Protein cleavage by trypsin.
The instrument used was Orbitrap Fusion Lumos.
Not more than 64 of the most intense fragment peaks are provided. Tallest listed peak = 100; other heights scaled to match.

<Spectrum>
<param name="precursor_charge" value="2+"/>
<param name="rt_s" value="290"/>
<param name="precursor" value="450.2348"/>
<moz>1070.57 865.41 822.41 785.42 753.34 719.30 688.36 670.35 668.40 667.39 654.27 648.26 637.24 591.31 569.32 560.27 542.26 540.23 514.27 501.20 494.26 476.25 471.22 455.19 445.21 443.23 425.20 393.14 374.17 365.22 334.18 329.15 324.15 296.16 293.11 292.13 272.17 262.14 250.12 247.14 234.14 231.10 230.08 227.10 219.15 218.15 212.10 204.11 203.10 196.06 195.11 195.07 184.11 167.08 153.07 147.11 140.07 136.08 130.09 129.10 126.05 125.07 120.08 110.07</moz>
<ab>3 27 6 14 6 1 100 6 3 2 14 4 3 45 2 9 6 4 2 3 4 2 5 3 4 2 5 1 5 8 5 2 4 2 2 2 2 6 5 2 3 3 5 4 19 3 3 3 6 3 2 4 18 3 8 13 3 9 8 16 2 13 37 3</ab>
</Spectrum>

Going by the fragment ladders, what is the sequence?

Precursor (2+) at m/z 450.2348: neutral mass 898.455 Da.

Start at 19.018 (water plus a proton) and follow the y series from the C-terminus:
y1 147.11: +128.09 = K
y2 218.15: +71.04 = A
y3 365.22: +147.07 = F
y4 494.26: +129.04 = E
y5 591.31: +97.05 = P
y6 688.36: +97.05 = P
y7 785.42: +97.06 = P
Delta mass, final y ion to intact peptide (MH+): 114.04 = N

The matching peptide is NPPPEFAK; 898.455 Da is its calculated mass.

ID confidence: 99%
Matched peaks: 120.08 F immonium | 129.10 y1-H2O | 130.09 y1-NH3 | 147.11 y1 | 184.11 a2 | 195.07 b2-NH3 | 195.11 internal PP | 212.10 b2 | 218.15 y2 | 227.10 internal PE | 292.13 b3-NH3 | 296.16 y5^2 | 324.15 internal PPE | 365.22 y3 | 374.17 internal PEF | 445.21 internal PEFA | 471.22 internal PPEF | 476.25 y4-H2O | 494.26 y4 | 542.26 internal PPEFA | 591.31 y5 | 670.35 y6-H2O | 688.36 y6 | 785.42 y7